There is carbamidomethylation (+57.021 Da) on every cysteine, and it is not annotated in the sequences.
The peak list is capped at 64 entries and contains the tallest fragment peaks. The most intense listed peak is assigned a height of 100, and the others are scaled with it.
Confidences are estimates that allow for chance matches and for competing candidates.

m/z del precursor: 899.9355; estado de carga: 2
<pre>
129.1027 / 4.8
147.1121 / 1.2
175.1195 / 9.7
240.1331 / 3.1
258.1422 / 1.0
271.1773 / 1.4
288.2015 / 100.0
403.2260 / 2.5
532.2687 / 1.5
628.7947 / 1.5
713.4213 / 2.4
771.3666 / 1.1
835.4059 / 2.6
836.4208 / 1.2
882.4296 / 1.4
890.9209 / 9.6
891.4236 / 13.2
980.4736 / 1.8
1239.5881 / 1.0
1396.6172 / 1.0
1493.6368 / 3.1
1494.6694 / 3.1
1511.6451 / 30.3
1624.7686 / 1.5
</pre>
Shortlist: {"EKGVEFEYREEDLR": "very strong"}
Calculated monoisotopic mass: 1797.8533 Da
Precursor mass error: +1.7 ppm
Intensity explained: 92%
Bonds covered: 8 of 13
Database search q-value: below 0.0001
Protein: Glutathione S-transferase U19 (GSTU19, Q9ZRW8)
Residues: 25-38
Neutral mass: 1797.856 Da
Order taken from the database: G3-E5, F6-E7, Y8-E10
Peaks accounted for:
m/z 175.1195: y1+
m/z 288.2015: y2+
m/z 403.2260: y3+
m/z 532.2687: y4+
m/z 980.4736: y7+
m/z 628.7947: y9++
m/z 771.3666: y12++
m/z 835.4059: y13++
m/z 258.1422: b2+
m/z 1396.6172: b11+
m/z 1511.6451: b12+
m/z 271.1773: y2-NH3+
m/z 240.1331: b2-H2O+
m/z 1493.6368: b12-H2O+
m/z 890.9209: prec-H2O++
m/z 891.4236: prec-NH3++

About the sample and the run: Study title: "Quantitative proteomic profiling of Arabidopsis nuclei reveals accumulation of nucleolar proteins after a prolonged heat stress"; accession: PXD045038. Derived from Arabidopsis thaliana. The sample: strain: Col-0; material: seedling nuclei; time: 15-day-old seedlings; medium: MS medium with 1% sucrose; extract: nuclear protein extract. Enzyme: trypsin. The peptides were measured on Q Exactive Plus.